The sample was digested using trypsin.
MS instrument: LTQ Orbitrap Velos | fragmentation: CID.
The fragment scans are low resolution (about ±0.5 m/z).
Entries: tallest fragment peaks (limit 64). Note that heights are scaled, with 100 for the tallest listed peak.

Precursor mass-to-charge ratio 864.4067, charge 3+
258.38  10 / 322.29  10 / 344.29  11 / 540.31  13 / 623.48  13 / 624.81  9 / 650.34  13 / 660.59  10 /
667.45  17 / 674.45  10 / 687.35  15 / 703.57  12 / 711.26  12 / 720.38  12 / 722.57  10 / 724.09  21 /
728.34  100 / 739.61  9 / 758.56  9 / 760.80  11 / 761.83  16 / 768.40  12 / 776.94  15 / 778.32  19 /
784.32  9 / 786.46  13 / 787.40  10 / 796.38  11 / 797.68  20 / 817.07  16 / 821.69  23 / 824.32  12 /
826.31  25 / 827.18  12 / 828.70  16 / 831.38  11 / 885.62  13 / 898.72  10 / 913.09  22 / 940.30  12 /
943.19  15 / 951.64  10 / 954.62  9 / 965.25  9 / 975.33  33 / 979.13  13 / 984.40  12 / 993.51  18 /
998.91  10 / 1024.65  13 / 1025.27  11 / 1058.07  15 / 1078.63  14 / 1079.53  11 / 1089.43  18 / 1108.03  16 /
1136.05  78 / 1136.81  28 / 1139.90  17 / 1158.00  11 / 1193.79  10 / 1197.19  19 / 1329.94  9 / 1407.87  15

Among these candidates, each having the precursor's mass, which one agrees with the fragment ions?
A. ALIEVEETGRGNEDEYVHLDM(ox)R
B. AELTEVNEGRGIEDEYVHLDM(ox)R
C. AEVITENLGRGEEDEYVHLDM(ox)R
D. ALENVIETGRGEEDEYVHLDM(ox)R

Answer: B, AELTEVNEGRGIEDEYVHLDM(ox)R. The matched b and y ions number 9 for A, 12 for B, 8 for C and 8 for D.

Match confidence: 99%
Annotation: {"y2": 322.29, "y5^2": 344.29, "y5": 687.35, "y6-18": 768.40, "y6": 786.46, "y16^2": 975.33, "y17^2": 1024.65, "y8": 1078.63, "y8 isotope": 1079.53, "y18^2": 1089.43, "y19^2": 1139.90}